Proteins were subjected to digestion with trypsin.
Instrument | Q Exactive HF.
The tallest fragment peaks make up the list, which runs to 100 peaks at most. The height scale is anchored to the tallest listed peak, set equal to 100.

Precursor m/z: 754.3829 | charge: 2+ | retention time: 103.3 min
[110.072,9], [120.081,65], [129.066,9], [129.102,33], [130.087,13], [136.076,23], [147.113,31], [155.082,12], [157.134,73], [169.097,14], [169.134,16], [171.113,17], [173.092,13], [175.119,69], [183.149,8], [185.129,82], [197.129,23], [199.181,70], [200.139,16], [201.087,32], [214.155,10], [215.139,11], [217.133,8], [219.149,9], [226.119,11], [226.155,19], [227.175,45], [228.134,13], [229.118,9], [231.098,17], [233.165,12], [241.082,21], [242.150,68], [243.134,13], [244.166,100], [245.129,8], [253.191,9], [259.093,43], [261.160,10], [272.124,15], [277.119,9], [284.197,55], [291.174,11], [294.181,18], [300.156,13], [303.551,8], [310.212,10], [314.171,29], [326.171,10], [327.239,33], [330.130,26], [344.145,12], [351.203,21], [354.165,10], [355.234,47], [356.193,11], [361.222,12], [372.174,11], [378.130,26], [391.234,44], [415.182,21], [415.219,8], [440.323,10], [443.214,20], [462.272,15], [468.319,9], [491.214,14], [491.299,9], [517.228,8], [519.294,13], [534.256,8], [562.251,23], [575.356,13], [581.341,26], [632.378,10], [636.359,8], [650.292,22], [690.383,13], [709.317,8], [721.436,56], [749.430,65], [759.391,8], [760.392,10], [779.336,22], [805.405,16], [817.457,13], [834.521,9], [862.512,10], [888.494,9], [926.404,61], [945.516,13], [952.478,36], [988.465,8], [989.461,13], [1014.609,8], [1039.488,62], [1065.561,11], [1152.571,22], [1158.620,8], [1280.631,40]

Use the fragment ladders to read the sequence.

With a charge of 2+, the precursor at m/z 754.3829 amounts to 1506.751 Da as a neutral molecule.

From a start of water plus a proton (19.018), the y ions read from the C-terminal end:
y1 147.113: +128.095 = K
y2 244.166: +97.053 = P
y3 391.234: +147.068 = F
y4 462.272: +71.038 = A
y5 575.356: +113.084 = L/I
y6 690.383: +115.027 = D
y7 805.405: +115.022 = D
y8 952.478: +147.073 = F
y9 1065.561: +113.083 = L/I
Interval from the last y ion to the full peptide (MH+): 442.20 = an unread stretch

b series, N-terminal end first, starting from the mass of a proton (1.007):
b2 185.129: +184.122 = a gap consistent with A + L/I
b3 314.171: +129.042 = E
b4 443.214: +129.043 = E

That gives [184.122 Da]EELFDDLAFPK; these steps do not settle the rest. L = Leu or Ile.

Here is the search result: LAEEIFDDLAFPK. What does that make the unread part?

The gap of 184.122 is LA, calculated 184.121.
Calculated mass 1506.761 Da; observed 1506.751 Da.

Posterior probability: 90%
Fragment matches: y2 = 244.166; b2 = 185.129; a2 = 157.134; immonium F = 120.081; y3 = 391.234; y8 = 952.478; y1-18 = 129.102; y1 = 147.113; b3 = 314.171; int. AEE = 330.130; int. FDD = 378.130; int. DDLA = 415.182; b4 = 443.214; y2-18 = 226.155; y7 = 805.405; y4 = 462.272; int. IFDD = 491.214; y6 = 690.383; int. DLA = 300.156; y1-17 = 130.087; y5 = 575.356; int. DDL = 344.145; int. EEI = 372.174; y9 = 1065.561; int. EEI-18 = 354.165; a4 = 415.219
Another precursor seems to contribute: ILGAILFEQTMDR, charge 2, m/z 753.90; its peaks: y1 = 175.119; b2 = 227.175; b3 = 284.197; b4 = 355.234; b5 = 468.319; y5 = 650.292; y6 = 779.336; y7 = 926.404; y8 = 1039.488; y9 = 1152.571; y11 = 1280.631